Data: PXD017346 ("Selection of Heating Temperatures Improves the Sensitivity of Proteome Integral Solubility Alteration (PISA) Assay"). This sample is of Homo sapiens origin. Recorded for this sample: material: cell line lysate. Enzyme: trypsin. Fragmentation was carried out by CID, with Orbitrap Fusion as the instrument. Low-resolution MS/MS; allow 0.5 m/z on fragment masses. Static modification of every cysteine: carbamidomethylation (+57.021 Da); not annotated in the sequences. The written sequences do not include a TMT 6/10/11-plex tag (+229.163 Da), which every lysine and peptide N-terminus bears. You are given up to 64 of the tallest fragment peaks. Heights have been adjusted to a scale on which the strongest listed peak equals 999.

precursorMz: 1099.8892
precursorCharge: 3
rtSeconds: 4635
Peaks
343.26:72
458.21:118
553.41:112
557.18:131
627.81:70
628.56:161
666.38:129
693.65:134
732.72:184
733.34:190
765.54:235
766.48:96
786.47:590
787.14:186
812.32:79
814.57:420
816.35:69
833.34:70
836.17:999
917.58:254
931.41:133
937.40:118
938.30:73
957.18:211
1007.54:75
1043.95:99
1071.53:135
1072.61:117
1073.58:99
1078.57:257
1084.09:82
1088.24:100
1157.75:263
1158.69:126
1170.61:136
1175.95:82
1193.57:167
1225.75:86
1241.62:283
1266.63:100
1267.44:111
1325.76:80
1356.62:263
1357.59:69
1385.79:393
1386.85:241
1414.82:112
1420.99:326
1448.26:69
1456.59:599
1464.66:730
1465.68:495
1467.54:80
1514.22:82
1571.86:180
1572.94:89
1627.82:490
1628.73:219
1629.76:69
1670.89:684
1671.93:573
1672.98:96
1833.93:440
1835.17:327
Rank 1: IPIIVGDYGPMWVYPTSTFDCVVADPR [99%]
Mods: only the fixed ones; Formula: C150[13C]4H230N33[15N]O42S2; Calculated monoisotopic mass: 3296.6453 Da; Precursor mass error: +0.1 ppm; Share of listed intensity explained: 77%; Bond coverage: 18 of 26; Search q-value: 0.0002; Taxon: Homo sapiens; Neutral mass: 3296.646 Da
Matched peaks: [(836.17, "b13(2+)"), (1464.66, "y13"), (1670.89, "b13"), (1456.59, "b24(2+)"), (786.47, "b12(2+)"), (1671.93, "b13 13C"), (1465.68, "y13 13C"), (1627.82, "y14"), (1833.93, "b14"), (814.57, "y14(2+)"), (1385.79, "b11"), (1420.99, "b23(2+)"), (1241.62, "b20(2+)"), (1157.75, "b9"), (1078.57, "y9"), (917.58, "b14(2+)"), (1386.85, "b11 13C"), (765.54, "b5"), (1628.73, "y14 13C"), (957.18, "y16(2+) or b15-H2O(2+)"), (733.34, "y13(2+)"), (1571.86, "b12"), (693.65, "b11(2+)"), (931.41, "y8"), (557.18, "y5"), (666.38, "b4"), (1158.69, "b9 13C"), (458.21, "y4"), (553.41, "b3"), (1267.44, "y22(2+)"), (1266.63, "y11"), (766.48, "b5 13C"), (1572.94, "b12 13C"), (1514.22, "b25(2+)"), (1007.54, "b16-H2O(2+)"), (343.26, "b1"), (627.81, "b10(2+)"), (816.35, "y7")]